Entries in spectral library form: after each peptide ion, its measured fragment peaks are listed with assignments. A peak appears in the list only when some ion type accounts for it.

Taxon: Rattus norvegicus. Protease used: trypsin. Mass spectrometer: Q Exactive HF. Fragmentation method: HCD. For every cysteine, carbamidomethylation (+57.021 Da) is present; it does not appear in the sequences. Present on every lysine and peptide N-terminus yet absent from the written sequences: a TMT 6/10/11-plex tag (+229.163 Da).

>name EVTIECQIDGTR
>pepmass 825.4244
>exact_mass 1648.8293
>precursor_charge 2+
m/e | RA | ion
112.087 | 25 | Imm-R-NH3
133.044 | 26 | Imm-C(cam)
158.093 | 35 | y1-NH3
175.119 | 167 | y1
230.171 | 239 | tag ion
289.097 | 21 | int CQ
315.179 | 18 | y3-H2O
316.162 | 39 | y3-NH3
331.218 | 74 | a1
333.189 | 999 | y3
359.213 | 281 | b1
430.287 | 56 | a2
431.191 | 37 | y4-NH3
448.217 | 37 | y4
458.283 | 171 | b2
559.330 | 126 | b3
561.304 | 17 | y5
644.416 | 18 | a4
672.418 | 127 | b4
689.365 | 22 | y6
801.458 | 163 | b5
816.420 | 99 | precursor-H2O++
816.918 | 119 | precursor-NH3++
849.387 | 87 | y7
961.487 | 32 | b6
978.433 | 69 | y8
1089.549 | 70 | b7
1091.525 | 68 | y9
1192.562 | 120 | y10
1202.632 | 44 | b8
1291.629 | 114 | y11
1317.657 | 286 | b9
1475.714 | 25 | b11
END
Est. probability: 0.99

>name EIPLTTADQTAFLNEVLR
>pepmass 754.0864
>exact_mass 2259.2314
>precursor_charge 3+
m/e | RA | ion
101.072 | 290 | Imm-Q
120.081 | 216 | Imm-F
175.119 | 999 | y1
472.298 | 533 | b2
630.357 | 248 | y5
682.436 | 487 | b4
743.440 | 244 | y6
765.471 | 121 | b5-H2O
783.486 | 243 | b5
884.527 | 120 | b6
890.507 | 559 | y7
961.546 | 373 | y8
1070.596 | 211 | b8
END
Est. probability: 0.99

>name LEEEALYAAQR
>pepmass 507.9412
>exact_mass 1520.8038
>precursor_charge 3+
m/e | RA | ion
101.072 | 96 | Imm-Q
102.056 | 183 | Imm-E
136.076 | 999 | Imm-Y
175.119 | 313 | y1
207.113 | 86 | int YA-CO
230.171 | 358 | tag ion
235.108 | 111 | int YA
286.151 | 78 | y2-NH3
303.178 | 61 | y2
343.255 | 125 | b1
374.215 | 291 | y3
445.253 | 615 | y4
472.297 | 113 | b2
601.347 | 223 | b3
608.317 | 764 | y5
702.391 | 81 | a4
721.401 | 169 | y6
730.384 | 637 | b4
773.429 | 87 | a5
792.433 | 66 | y7
801.421 | 735 | b5
914.507 | 240 | b6
END
Est. probability: 0.99

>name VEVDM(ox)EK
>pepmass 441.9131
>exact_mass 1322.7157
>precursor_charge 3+
m/e | RA | ion
102.056 | 300 | Imm-E
104.053 | 183 | Imm-M
230.171 | 713 | tag ion
301.245 | 72 | a1
329.239 | 251 | b1
376.276 | 999 | y1
420.580 | 130 | precursor-CH4SO+++
458.282 | 432 | b2
487.308 | 180 | y2-H2O
505.318 | 449 | y2
557.353 | 178 | b3
672.377 | 454 | b4
END
Est. probability: 0.99